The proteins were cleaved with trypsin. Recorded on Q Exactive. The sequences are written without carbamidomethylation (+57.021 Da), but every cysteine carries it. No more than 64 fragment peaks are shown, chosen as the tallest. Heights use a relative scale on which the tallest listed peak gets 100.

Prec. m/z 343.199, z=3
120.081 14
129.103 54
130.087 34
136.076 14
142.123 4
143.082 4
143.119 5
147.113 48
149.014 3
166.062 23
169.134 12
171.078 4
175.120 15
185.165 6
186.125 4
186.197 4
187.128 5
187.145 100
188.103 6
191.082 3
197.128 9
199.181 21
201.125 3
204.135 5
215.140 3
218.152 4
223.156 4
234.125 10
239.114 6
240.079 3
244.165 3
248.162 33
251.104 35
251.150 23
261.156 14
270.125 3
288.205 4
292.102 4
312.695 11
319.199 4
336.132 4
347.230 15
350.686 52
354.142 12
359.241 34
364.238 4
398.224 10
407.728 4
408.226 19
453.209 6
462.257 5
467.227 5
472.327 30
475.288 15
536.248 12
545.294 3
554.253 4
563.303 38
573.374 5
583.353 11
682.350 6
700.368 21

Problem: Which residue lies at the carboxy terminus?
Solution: K = lysine.

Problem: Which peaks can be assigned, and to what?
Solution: 147.11 -> y1 | 248.16 -> y2 | 347.23 -> y3 | 462.26 -> y4 | 563.30 -> y5 | 700.37 -> y6 | 350.69 -> y6(2+) | 234.13 -> y6(3+) | 215.14 -> b2 | 129.10 -> y1-18 | 130.09 -> y1-17 | 545.29 -> y5-18 | 682.35 -> y6-18 | 398.22 -> y7-18(2+) | 197.13 -> b2-18 | 187.15 -> a2 | 201.13 -> internal VT | 223.16 -> internal IH-28 | 239.11 -> internal HT | 251.15 -> internal IH | 336.13 -> internal HTD-18 | 354.14 -> internal HTD | 364.24 -> internal LIH | 453.21 -> internal HTDV | 467.23 -> internal IHTD

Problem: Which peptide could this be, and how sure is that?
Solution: TLIHTDVTK (near certain, 99%)